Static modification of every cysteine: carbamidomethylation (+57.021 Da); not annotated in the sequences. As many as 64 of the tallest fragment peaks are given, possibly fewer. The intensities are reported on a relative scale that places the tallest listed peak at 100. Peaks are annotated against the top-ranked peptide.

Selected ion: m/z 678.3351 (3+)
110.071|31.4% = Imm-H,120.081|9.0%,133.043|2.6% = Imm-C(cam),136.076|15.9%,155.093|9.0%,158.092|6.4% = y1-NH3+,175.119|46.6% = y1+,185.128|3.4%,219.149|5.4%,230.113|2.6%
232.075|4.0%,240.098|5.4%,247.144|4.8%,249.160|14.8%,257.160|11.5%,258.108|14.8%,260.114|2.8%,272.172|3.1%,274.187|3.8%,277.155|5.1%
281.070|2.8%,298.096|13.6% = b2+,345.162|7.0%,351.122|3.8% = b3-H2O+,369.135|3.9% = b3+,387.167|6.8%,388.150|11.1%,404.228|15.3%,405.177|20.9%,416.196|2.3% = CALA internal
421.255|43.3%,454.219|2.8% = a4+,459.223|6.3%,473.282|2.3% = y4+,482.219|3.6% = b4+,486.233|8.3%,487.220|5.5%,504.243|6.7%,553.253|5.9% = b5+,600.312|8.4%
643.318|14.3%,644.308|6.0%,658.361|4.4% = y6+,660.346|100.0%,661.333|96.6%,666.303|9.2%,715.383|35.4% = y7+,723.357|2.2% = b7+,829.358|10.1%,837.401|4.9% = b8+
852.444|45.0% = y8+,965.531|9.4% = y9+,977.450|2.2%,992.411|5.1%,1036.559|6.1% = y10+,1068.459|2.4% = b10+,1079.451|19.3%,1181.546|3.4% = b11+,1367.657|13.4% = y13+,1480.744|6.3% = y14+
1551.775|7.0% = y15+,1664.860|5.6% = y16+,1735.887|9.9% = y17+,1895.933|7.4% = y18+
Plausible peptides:
1. HCALALGNCALHGGQAVQR [strong, 95%]
Modifications: only the fixed ones; Elemental formula: C83H137N31O25S2; Error: -0.4 ppm; Share of listed intensity explained: 36%; Measured neutral mass: 2031.983 Da

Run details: The study provides deep-scale proteomes of cell lines used in SARS-CoV-2 research (Calu-3, Caco-2, ACE2-transfected A549 and Vero E6) and follows proteome changes in Vero E6 cells on viral infection. It also builds spectral libraries for DIA and PRM assays of SARS-CoV-2 proteins. Proteins were subjected to digestion with trypsin. Measurements were performed with Orbitrap Fusion Lumos as the instrument.